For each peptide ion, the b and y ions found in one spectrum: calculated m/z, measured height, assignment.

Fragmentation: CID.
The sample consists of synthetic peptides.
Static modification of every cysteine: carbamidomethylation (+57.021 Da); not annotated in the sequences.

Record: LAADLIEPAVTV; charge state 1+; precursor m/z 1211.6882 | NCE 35
484.277 / 3 = b5
486.292 / 18 = y5
597.361 / 7 = b6
615.335 / 8 = y6
726.403 / 37 = b7
728.419 / 2 = y7
823.456 / 2 = b8
894.493 / 11 = b9
993.562 / 100 = b10
1027.567 / 2 = y10
1094.609 / 46 = b11

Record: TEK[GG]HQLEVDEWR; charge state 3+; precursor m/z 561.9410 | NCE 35
175.119 / 3 = y1
231.098 / 19 = b2
245.624 / 3 = y3^2+
303.138 / 2 = y4^2+
305.651 / 3 = b4^2+
352.672 / 7 = y5^2+
361.198 / 70 = y2
369.680 / 12 = b5^2+
417.193 / 15 = y6^2+
426.222 / 57 = b6^2+
473.235 / 20 = b3
473.735 / 8 = y7^2+
490.241 / 100 = y3
537.764 / 19 = y8^2+
540.278 / 41 = b8^2+
597.791 / 29 = b9^2+
605.268 / 85 = y4
606.294 / 47 = y9^2+
610.294 / 16 = b4
662.312 / 25 = b10^2+
704.336 / 99 = y5
727.363 / 80 = y10^2+
738.353 / 8 = b5
755.352 / 4 = b11^2+
791.884 / 6 = y11^2+
833.379 / 58 = y6
851.437 / 8 = b6
946.463 / 12 = y7
980.480 / 5 = b7
1074.521 / 2 = y8
1079.548 / 1 = b8

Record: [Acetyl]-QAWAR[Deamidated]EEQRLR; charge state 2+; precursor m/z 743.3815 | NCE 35
242.114 / 23 = b2
288.203 / 24 = y2
351.206 / 15 = y5^2+
393.182 / 5 = b6^2+
415.728 / 12 = y6^2+
428.193 / 48 = b3
444.304 / 17 = y3
457.704 / 3 = b7^2+
494.270 / 7 = y7^2+
499.230 / 86 = b4
521.733 / 19 = b8^2+
529.789 / 21 = y8^2+
572.363 / 100 = y4
599.784 / 26 = b9^2+
622.828 / 7 = y9^2+
656.315 / 20 = b5
658.347 / 75 = y10^2+
701.405 / 71 = y5
785.358 / 14 = b6
830.448 / 59 = y6
914.400 / 22 = b7
987.533 / 13 = y7
1042.459 / 17 = b8
1058.570 / 15 = y8
1198.560 / 37 = b9
1311.644 / 69 = b10

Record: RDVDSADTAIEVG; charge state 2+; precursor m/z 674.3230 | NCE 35
304.150 / 3 = y3
371.204 / 2 = b3
417.234 / 2 = y4
466.209 / 2 = b9^2+
486.231 / 1 = b4
488.271 / 1 = y5
522.751 / 7 = b10^2+
573.263 / 4 = b5
587.273 / 49 = b11^2+
589.319 / 2 = y6
636.807 / 100 = b12^2+
644.300 / 3 = b6
704.346 / 1 = y7
759.327 / 2 = b7
775.383 / 1 = y8
860.374 / 3 = b8
862.415 / 1 = y9
931.412 / 7 = b9
1044.496 / 15 = b10
1173.538 / 17 = b11

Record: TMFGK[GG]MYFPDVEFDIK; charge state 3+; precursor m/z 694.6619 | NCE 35
233.095 / 18 = b2
260.197 / 15 = y2
375.224 / 2 = y3
380.164 / 7 = b3
405.685 / 1 = b6^2+
437.185 / 2 = b4
481.745 / 95 = y8^2+
487.217 / 3 = b7^2+
522.292 / 16 = y4
555.279 / 34 = y9^2+
560.751 / 17 = b8^2+
609.278 / 3 = b9^2+
636.811 / 4 = y10^2+
651.335 / 14 = y5
666.791 / 8 = b10^2+
679.323 / 14 = b5
702.331 / 1 = y11^2+
716.325 / 2 = b11^2+
750.403 / 11 = y6
780.847 / 2 = b12^2+
810.364 / 8 = b6
823.400 / 18 = y12^2+
851.911 / 43 = y13^2+
854.381 / 3 = b13^2+
865.430 / 12 = y7
911.894 / 12 = b14^2+
925.445 / 3 = y14^2+
962.483 / 100 = y8
968.436 / 2 = b15^2+
973.427 / 21 = b7
990.965 / 5 = y15^2+
1109.551 / 11 = y9
1120.495 / 38 = b8
1272.615 / 3 = y10
1403.655 / 1 = y11